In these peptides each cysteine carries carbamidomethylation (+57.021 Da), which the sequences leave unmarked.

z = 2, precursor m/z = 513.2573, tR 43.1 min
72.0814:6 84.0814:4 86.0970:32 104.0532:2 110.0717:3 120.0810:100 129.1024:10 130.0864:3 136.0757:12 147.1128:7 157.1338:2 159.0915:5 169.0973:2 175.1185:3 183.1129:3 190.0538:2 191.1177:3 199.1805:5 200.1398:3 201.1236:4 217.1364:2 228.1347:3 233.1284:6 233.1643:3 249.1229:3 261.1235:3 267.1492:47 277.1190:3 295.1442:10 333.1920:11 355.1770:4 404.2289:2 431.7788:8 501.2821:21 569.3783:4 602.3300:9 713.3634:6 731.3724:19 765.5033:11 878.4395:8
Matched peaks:
ion	m/z
y1 +K	147.1128
y2 +W	333.1920
y3 +A	404.2289
y4 +P	501.2821
y5 +T	602.3300
y6 +E	731.3724
y7 +F	878.4395
b2 +FF	295.1442
y1-H2O	129.1024
y1-NH3	130.0864
y6-H2O	713.3634
a2	267.1492
int PA	169.0973
int FE-CO	249.1229
int FE	277.1190
int PAW	355.1770
immonium K-NH3	84.0814
immonium F	120.0810
immonium W	159.0915
Candidates, best first:
* FFETPAWK (very strong, 99%)
Modifications: none
Chemical formula: C52H68N10O12
Monoisotopic mass: 1024.5018 Da
Mass error: -1.7 ppm
Matched intensity: 69%
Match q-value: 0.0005
Order not fixed by the main ion series: none

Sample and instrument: Taxonomy: Psylliodes chrysocephalus. Experimental condition: material: whole body, adult females (pool of 4). Peptides were generated by digestion with trypsin. Tandem mass spectra were obtained on Q Exactive by means of HCD fragmentation.